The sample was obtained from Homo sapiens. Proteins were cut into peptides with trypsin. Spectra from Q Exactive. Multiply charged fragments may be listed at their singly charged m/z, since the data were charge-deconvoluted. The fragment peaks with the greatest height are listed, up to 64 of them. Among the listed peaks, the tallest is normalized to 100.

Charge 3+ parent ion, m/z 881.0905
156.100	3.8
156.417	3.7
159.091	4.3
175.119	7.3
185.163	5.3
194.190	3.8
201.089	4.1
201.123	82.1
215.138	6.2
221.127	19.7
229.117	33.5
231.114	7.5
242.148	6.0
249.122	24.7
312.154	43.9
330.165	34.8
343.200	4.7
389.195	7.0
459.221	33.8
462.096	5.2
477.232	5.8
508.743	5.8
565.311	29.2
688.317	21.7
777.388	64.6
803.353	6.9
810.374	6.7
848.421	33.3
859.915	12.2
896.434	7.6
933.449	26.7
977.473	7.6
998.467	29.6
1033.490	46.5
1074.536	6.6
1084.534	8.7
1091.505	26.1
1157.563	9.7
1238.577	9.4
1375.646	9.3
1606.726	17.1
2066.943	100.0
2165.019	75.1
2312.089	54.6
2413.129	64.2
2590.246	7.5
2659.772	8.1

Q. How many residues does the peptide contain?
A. It contains 22 residues.

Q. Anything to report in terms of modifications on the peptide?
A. The answer is no.

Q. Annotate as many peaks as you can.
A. 175.119 y1; 201.123 a2; 215.138 int. IT; 221.127 int. TF-CO; 229.117 b2; 231.114 int. TF-H2O; 249.122 int. TF; 312.154 b3-H2O; 330.165 b3; 389.195 y6^2+; 459.221 b4-H2O; 477.232 b4; 565.311 y4; 688.317 y11^2+; 777.388 y6; 803.353 y13^2+; 848.421 y7; 859.915 y14^2+; 933.449 y15^2+; 977.473 y8; 1033.490 y17^2+; 1091.505 y9; 1238.577 y10; 1375.646 y11; 2165.019 y18; 2312.089 y19; 2413.129 y20

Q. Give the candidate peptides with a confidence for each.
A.
  DITFVAEFLTEHFNEAPDLYNR 99%